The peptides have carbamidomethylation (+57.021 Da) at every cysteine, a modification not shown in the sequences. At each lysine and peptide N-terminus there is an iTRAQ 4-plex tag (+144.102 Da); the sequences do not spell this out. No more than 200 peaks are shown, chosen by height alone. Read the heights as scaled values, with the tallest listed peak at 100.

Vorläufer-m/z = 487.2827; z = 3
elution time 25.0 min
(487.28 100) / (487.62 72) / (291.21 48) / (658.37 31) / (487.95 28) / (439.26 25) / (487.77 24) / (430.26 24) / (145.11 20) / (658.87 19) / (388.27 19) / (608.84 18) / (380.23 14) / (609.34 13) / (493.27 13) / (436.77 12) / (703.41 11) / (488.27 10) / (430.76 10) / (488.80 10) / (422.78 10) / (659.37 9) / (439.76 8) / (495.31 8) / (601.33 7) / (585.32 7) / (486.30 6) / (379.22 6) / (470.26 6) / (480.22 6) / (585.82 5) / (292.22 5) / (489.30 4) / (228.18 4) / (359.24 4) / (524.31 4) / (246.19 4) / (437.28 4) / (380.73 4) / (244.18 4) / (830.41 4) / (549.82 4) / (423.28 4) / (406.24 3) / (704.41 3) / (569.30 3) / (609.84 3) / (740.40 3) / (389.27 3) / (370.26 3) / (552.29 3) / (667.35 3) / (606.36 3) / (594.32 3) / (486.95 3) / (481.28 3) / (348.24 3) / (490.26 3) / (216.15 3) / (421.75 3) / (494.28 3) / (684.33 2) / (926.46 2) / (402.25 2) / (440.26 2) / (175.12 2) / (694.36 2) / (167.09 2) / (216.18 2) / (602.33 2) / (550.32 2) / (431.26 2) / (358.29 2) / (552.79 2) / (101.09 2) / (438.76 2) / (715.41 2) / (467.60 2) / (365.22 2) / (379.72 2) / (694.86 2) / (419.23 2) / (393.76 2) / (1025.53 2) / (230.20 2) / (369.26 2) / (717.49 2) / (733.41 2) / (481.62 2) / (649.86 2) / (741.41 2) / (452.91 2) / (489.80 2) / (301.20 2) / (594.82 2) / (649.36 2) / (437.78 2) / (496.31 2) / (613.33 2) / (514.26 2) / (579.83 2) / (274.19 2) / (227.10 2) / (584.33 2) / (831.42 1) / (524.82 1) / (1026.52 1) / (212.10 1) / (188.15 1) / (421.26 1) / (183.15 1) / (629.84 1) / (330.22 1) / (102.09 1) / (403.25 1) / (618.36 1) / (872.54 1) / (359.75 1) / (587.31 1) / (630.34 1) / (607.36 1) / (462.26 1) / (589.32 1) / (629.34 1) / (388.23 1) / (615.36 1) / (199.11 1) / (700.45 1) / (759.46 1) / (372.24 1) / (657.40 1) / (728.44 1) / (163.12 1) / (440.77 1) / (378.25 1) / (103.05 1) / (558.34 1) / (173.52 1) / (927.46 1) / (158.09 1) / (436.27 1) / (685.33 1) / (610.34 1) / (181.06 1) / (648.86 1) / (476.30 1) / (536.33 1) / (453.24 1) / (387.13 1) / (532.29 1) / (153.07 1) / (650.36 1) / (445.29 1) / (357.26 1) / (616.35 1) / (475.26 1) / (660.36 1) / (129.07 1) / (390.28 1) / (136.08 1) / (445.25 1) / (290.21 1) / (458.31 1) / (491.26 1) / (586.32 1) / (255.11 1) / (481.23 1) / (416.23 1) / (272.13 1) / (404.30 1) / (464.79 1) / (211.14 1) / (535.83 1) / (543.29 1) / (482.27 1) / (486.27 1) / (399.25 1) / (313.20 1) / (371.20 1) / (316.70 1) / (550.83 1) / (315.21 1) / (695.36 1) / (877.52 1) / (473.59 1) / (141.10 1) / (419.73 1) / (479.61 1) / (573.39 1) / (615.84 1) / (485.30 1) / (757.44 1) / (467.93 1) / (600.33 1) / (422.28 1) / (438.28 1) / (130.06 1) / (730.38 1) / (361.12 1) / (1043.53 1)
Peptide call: VLEDRPLSDK
Chance of being right: 99%
Modifications: only the fixed ones
Molecular formula: C58[13C]6H110N16[15N]2O20
Precursor mass error: -1.6 ppm
Matched intensity: 51%
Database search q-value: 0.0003
Protein: Integrin beta-3 (ITGB3, P05106)
Protein positions: 89-98
Protein's organism: Homo sapiens
Ion assignments:
145.11	intact tag
216.18	a1
244.18	b1
274.19	y1-NH3
291.21	y1
292.22	y1 iso1
357.26	b2
379.22	b5++
379.72	b5++ iso1
388.23	y2-H2O
406.24	y2
419.23	b6-NH3++
419.73	b6-NH3++ iso1
421.26	y6-H2O++
421.75	y6-NH3++
430.26	y6++
430.76	y6++ iso1
431.26	y6++ iso2
458.31	a3
475.26	y3-H2O
481.28	precursor-H2O+++
481.62	precursor-H2O+++ iso1
482.27	DRPL internal
487.28	precursor+++
487.62	precursor+++ iso1
487.95	precursor+++ iso2
493.27	y3
494.28	y3 iso1
514.26	LEDR internal
543.29	y8-H2O++
552.29	y8++
552.79	y8++ iso1
585.32	b9++
585.82	b9++ iso1
586.32	b9++ iso2
601.33	b4
602.33	b4 iso1
606.36	y4
607.36	y4 iso1
608.84	y9++
609.34	y9++ iso1
609.84	y9++ iso2
610.34	y9++ iso3
703.41	y5
704.41	y5 iso1
740.40	b5-NH3
741.41	b5-NH3 iso1

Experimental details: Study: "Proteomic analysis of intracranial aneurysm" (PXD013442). Source species: Homo sapiens. Experimental condition: material: brain vessel tissue; groups in itraq mix: control and three intracranial aneurysm subgroups (pooled). Peptides were generated by digestion with trypsin. The mass spectrometer used was LTQ Orbitrap, with HCD as the fragmentation method.